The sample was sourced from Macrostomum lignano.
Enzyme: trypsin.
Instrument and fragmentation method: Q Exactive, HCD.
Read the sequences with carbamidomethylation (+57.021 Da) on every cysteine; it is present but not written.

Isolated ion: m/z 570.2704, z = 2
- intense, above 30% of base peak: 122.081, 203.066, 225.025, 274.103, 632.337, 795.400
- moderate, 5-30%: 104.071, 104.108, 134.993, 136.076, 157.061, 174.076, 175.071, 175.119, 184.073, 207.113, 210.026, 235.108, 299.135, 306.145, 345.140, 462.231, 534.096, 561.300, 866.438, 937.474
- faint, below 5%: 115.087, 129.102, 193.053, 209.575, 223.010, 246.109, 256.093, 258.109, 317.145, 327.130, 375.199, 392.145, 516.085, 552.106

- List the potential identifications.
  SDAAYAVSAER
Match confidence: almost certain
Other contenders: none close

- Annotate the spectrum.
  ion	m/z
imm. Y	136.08
a2	175.07
y1	175.12
b2	203.07
internal AY-28	207.11
internal AY	235.11
a3	246.11
b3-18	256.09
internal DAA	258.11
b3	274.10
internal AAY	306.15
a4	317.15
b4-18	327.13
b4	345.14
y3	375.20
y4	462.23
y5	561.30
y6	632.34
y7	795.40
y8	866.44
y9	937.47

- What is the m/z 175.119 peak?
  m/z 175.119 = y1; the last residue (R), charge 1+.